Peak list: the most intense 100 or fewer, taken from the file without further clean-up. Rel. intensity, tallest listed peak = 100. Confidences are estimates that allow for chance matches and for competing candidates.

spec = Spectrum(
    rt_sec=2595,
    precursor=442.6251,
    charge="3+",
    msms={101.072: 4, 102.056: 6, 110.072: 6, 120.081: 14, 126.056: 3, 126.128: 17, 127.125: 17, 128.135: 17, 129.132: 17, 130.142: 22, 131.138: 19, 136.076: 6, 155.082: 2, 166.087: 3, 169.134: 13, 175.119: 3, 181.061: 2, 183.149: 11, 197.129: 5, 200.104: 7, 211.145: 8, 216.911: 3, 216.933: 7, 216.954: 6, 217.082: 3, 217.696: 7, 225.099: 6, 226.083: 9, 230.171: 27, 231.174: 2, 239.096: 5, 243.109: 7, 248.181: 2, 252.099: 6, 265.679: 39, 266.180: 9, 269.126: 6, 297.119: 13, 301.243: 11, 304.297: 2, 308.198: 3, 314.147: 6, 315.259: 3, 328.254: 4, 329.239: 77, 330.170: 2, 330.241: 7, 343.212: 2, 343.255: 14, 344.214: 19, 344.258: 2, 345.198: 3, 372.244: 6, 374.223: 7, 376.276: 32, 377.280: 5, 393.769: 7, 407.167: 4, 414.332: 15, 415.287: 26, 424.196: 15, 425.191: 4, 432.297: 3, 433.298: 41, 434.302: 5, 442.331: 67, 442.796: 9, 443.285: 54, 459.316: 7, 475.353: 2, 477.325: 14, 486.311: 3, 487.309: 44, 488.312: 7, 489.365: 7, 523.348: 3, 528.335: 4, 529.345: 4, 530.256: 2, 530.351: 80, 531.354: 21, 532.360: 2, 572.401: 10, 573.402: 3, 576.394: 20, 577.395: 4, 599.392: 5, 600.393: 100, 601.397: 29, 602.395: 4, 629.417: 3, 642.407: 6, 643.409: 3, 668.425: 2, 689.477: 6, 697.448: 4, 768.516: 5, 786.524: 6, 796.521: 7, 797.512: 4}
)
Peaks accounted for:
376.276 → y1
433.298 → y2
530.351 → y3
265.679 → y3^2
629.417 → y4
374.223 → b2
487.309 → b3
600.393 → b4
697.448 → b5
796.521 → b6
415.287 → y2-18
459.316 → a3
572.401 → a4
768.516 → a6
230.171 → whole tag
126.128 → tag reporter
127.125 → tag reporter
128.135 → tag reporter
129.132 → tag reporter
130.142 → tag reporter
131.138 → tag reporter
231.174 → whole tag 13C
266.180 → y3^2 13C
377.280 → y1 13C
434.302 → y2 13C
488.312 → b3 13C
531.354 → y3 13C
532.360 → y3 13C2
573.402 → a4 13C
601.397 → b4 13C
602.395 → b4 13C2
Proposed sequence: (tmt)-GSLLPVPGK(tmt) (confidence 0.99)
Modifications: a TMT 6/10/11-plex tag on the N-terminus and a TMT 6/10/11-plex tag on K9
Theoretical neutral mass: 1324.8484 Da
Precursor mass error: +3.8 ppm
Share of listed intensity explained: 51%
Cleavages seen: 7 of 8
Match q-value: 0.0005
Protein match: Protein YIPF1 (Yipf1, Q6P6G5)
Order taken from the database: G1-S2

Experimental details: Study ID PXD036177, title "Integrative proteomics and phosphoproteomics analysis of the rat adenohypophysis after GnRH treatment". Organism: Rattus norvegicus. Experimental condition: material: adenohypophysis; multiplexed conditions: negative control and GnRH (gonadorelin) treated. Cleaved with trypsin. Recorded with HCD fragmentation (instrument: Q Exactive HF).